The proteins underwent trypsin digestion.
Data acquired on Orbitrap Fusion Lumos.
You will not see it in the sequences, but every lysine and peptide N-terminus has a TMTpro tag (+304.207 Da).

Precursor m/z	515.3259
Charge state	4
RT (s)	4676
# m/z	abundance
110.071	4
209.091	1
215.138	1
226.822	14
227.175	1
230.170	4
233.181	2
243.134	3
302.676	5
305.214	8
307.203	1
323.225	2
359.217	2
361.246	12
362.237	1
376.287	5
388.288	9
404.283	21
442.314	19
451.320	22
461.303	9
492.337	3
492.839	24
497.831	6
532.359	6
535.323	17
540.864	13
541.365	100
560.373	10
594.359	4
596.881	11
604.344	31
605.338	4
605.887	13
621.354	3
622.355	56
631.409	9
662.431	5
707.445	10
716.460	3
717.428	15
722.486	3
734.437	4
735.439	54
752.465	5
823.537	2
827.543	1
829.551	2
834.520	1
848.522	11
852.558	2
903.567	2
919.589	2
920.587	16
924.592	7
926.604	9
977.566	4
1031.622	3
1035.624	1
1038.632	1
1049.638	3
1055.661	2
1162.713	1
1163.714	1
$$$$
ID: VMSLLEPTKK [99%]
Modifications: only the fixed ones
Molecular formula: C75[13C]21H167N15[15N]6O24S
Precursor mass error: +0.2 ppm
Cleavages seen: 9 of 9
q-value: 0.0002
What each peak is:
ion	m/z
y4^2+	541.365
b3	622.355
b4	735.439
b3-H2O	604.344
y3^2+	492.839
y1	451.320
b1	404.283
y2^2+	442.314
b2	535.323
b4-H2O	717.428
y5^2+	605.887
y4^3+	361.246
y5-H2O^2+	596.881
b5	848.522
a4	707.445
internal PTK	631.409
cleaved tag	305.214
y4-H2O^2+	532.359
a1	376.287
y6^2+	662.431
a3	594.359
b6	977.566
internal LE	243.134
internal LE-CO	215.138
internal LL	227.175